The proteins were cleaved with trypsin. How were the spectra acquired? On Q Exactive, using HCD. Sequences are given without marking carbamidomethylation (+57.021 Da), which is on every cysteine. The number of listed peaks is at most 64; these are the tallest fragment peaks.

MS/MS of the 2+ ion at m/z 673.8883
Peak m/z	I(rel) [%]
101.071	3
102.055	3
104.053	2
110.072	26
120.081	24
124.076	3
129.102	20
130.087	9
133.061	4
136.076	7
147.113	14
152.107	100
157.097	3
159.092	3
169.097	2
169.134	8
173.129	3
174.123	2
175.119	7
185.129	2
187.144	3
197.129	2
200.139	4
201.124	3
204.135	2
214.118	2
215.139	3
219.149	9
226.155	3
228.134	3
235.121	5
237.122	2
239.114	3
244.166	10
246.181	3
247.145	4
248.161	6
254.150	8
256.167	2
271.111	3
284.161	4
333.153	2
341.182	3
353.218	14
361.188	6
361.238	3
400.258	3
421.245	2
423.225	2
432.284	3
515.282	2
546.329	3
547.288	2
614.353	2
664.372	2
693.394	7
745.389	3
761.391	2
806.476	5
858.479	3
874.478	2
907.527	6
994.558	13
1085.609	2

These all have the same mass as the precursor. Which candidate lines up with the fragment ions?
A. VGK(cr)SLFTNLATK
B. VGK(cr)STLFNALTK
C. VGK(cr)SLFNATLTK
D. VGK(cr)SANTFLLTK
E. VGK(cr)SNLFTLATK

VGK(cr)STLFNALTK, candidate B. Matches among the b and y ions: 8 for A, 10 for B, 7 for C, 7 for D and 7 for E.

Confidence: fairly high, 90%
Annotated peaks:
120.081,imm(F)
129.102,a2
130.087,y1-NH3
147.113,y1
157.097,b2
248.161,y2
333.153,internal FNA
341.182,internal GK(cr)S
353.218,b3
423.225,b4-NH3
432.284,y4
546.329,y5
693.394,y6
806.476,y7
907.527,y8
994.558,y9